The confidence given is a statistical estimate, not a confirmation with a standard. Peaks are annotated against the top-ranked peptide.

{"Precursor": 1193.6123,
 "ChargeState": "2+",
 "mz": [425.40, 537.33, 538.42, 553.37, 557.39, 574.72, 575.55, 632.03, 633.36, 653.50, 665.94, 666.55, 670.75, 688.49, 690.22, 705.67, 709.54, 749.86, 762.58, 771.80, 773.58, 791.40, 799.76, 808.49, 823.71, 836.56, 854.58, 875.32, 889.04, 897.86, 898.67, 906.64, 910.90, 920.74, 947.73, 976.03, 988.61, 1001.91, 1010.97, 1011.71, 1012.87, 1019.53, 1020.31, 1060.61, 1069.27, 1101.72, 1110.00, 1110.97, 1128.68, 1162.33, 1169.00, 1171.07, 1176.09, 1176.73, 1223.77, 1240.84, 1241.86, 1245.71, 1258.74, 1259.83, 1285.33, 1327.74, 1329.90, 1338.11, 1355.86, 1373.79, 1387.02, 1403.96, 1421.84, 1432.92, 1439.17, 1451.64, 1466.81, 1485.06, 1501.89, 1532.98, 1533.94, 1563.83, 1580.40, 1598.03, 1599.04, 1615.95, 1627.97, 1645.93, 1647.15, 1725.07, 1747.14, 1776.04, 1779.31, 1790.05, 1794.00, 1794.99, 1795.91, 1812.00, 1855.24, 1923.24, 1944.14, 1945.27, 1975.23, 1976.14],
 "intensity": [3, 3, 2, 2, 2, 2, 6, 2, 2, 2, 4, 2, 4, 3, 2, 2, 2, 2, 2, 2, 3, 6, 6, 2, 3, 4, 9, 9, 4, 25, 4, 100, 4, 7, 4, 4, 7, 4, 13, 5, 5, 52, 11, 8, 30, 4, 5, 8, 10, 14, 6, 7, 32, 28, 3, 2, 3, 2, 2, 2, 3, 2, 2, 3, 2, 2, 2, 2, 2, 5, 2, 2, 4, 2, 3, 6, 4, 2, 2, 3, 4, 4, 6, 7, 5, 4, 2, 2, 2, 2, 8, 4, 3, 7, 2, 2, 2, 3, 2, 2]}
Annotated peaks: 854.58 -> y6, 1373.79 -> y10, 1501.89 -> y11 +Q, 1615.95 -> y12 +N, 808.49 -> y12^2, 1812.00 -> y14 +PV, 906.64 -> y14^2, 1019.53 -> y16^2 +PE, 1069.27 -> y17^2 +V, 575.55 -> b5, 1240.84 -> b11, 1403.96 -> b12 +Y, 1532.98 -> b13 +E, 1944.14 -> b16 +MNR[Label:13C(6)15N(4)], 425.40 -> y3-H2O, 836.56 -> y6-H2O, 1128.68 -> y8-H2O, 1241.86 -> y9-H2O, 1355.86 -> y10-H2O, 1794.00 -> y14-H2O, 897.86 -> y14-H2O^2, 557.39 -> b5-H2O, 1223.77 -> b11-NH3, 1387.02 -> b12-NH3, 1645.93 -> b14-H2O, 1010.97 -> y16-H2O^2 or y16-NH3^2, 1533.94 -> b13 iso1, 1945.27 -> b16 iso1
Candidates:
* LK[Label:13C(6)15N(2)]VPEPVNQNIYEMNR[Label:13C(6)15N(4)]EER[Label:13C(6)15N(4)] (0.99)
Mods: a heavy SILAC label on K2, a heavy SILAC label on R16 and a heavy SILAC label on R19; Theoretical neutral mass: 2385.2105 Da; Intensity explained: 50%; Bonds covered: 10 of 18; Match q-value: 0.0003; Neutral mass: 2385.210 Da; Order not fixed by the main ion series: L1-K2, P4-E5, P6-V7, N10-I11, M14-R16, E17-R19

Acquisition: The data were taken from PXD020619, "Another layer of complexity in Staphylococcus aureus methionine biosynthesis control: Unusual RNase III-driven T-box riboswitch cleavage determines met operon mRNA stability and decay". The specimen is from Staphylococcus aureus subsp. aureus str. Newman. Sample conditions: strain: Newman; material: cells; medium: chemically defined medium without methionine; treatment: methionine addition after methionine deprivation; dose: 10 mM methionine. For digestion, trypsin was used. Fragments were measured at unit resolution, so match them within 0.5 m/z.